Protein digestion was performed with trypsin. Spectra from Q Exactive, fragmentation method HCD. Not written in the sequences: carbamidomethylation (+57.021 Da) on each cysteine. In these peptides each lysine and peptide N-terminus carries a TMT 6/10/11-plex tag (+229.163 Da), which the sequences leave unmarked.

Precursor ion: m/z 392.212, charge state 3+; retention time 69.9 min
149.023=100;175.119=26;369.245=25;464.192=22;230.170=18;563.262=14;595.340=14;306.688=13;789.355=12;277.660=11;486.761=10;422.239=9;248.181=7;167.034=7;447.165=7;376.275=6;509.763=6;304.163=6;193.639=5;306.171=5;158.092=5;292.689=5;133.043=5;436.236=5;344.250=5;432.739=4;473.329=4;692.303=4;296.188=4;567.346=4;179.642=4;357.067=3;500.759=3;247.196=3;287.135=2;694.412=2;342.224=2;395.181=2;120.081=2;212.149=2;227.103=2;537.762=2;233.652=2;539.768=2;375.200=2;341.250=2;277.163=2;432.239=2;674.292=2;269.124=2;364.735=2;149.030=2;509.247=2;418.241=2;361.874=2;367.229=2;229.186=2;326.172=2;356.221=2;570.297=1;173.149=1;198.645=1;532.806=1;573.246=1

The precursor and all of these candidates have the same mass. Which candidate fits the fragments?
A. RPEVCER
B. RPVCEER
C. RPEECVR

A: RPEVCER. For the b and y ions, the match counts are 12 for A, 8 for B and 8 for C.

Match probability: 99%
Peak identities: Imm-C(cam) 133.043, y(1)-17 158.092, y(1) 175.119, b(1)^2+ 193.639, cleaved tag 230.170, b(2)-17^2+ 233.652, y(2)-17 287.135, y(2) 304.163, b(3)^2+ 306.688, PEV internal 326.172, b(4)^2+ 356.221, y(6)^2+ 395.181, b(5)^2+ 436.236, y(3)-17 447.165, y(3) 464.192, b(6)^2+ 500.759, y(4) 563.262, b(3)-17 595.340, y(5)-18 674.292, y(5) 692.303, b(4)-17 694.412, y(6) 789.355